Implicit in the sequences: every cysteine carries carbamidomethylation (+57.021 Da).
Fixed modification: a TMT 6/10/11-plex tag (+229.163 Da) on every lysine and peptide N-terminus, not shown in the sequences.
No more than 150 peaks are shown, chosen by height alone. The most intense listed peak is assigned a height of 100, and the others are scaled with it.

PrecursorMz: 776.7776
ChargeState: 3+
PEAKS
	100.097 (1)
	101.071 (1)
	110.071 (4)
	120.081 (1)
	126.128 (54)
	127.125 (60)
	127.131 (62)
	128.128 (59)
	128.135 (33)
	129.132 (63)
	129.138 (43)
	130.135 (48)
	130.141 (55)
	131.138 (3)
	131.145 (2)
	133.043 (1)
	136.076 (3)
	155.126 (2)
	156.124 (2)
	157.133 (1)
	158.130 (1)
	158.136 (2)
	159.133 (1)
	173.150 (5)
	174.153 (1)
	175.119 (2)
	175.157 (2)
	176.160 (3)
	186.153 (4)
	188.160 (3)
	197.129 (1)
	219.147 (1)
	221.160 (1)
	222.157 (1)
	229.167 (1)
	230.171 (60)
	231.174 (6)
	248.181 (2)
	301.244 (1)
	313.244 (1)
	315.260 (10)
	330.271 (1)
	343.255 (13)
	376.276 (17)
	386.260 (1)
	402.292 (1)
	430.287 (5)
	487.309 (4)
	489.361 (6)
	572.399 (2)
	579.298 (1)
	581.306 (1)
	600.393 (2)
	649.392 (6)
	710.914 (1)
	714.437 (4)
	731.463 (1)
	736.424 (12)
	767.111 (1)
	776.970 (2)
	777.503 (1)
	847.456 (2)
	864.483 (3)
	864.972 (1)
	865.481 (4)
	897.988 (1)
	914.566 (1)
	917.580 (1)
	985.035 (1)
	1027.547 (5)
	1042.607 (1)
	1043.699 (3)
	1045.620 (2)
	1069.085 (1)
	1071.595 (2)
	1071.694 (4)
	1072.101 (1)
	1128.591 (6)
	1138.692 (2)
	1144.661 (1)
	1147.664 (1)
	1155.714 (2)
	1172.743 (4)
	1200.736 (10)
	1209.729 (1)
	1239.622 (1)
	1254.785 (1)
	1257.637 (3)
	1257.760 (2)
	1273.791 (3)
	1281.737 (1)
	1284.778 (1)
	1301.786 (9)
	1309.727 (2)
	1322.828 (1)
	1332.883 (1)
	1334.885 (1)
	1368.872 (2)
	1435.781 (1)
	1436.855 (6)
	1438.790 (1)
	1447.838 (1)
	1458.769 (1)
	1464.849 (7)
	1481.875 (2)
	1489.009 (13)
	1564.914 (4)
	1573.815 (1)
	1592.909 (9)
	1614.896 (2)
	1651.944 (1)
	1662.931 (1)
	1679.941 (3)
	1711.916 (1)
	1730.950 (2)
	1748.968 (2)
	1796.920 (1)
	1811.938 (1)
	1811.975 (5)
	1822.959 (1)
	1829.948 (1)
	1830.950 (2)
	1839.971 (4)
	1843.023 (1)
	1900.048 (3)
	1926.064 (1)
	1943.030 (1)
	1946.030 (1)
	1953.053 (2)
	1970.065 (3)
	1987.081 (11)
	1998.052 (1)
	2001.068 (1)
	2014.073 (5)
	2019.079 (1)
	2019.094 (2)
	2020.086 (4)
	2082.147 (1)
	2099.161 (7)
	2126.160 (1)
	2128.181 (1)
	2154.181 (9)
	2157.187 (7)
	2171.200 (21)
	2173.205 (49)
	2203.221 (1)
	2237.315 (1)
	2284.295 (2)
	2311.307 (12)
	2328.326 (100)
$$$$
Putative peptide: LSGLNKETYQSCLK
Certainty: high, 99%
Other candidates: n/a
Modified residues: only the fixed ones
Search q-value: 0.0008
Protein match: Origin recognition complex subunit 6 (ORC6, Q9Y5N6)
Residues: 71-84
Taxon: Homo sapiens
Order taken from the database: none
Ion assignments:
2328.326  precursor
129.132  tag reporter
127.131  tag reporter
230.171  tag ion
127.125  tag reporter
128.128  tag reporter
130.141  tag reporter
126.128  tag reporter
130.135  tag reporter
129.138  tag reporter
128.135  tag reporter
376.276  y1
343.255  b1
736.424  y4
315.260  a1
1200.736  b7
1301.786  b8
1592.909  b10
1464.849  b9
1436.855  a9
489.361  y2
231.174  tag ion isotope
1128.591  y7
649.392  y3
1027.547  y6
1811.975  a12
430.287  b2
487.309  b3
1172.743  a7
1839.971  b12
714.437  b5
1071.694  b6
1564.914  a10
1273.791  a8
1679.941  b11
1257.637  y8
864.483  y5
1043.699  a6
131.138  tag reporter
136.076  immonium Y
600.393  b4
572.399  a4
131.145  tag reporter
1614.896  y9
1953.053  b13
847.456  y5-NH3
1822.959  b12-NH3
1711.916  y10-NH3
101.071  immonium Q
985.035  y13-NH3++
402.292  a2
133.043  immonium C(cam)
1239.622  y8-H2O
864.972  y10++
1651.944  a11

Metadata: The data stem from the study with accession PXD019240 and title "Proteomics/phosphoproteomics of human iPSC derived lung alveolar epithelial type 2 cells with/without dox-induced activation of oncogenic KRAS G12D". Species: Homo sapiens. Sample conditions: strain: iPSC line with NKX2-1 GFP and SFTPC tdTomato reporters; material: iPSC-derived alveolar epithelial type 2 cells; genotype: doxycycline-inducible KRAS G12D in AAVS1; extract: whole proteome; tmt mix: doxycycline vs vehicle. Proteolytic enzyme: trypsin. The instrument in this experiment was Q Exactive HF-X. Fragment m/z values are singly charged equivalents where a charge could be assigned, and as recorded otherwise.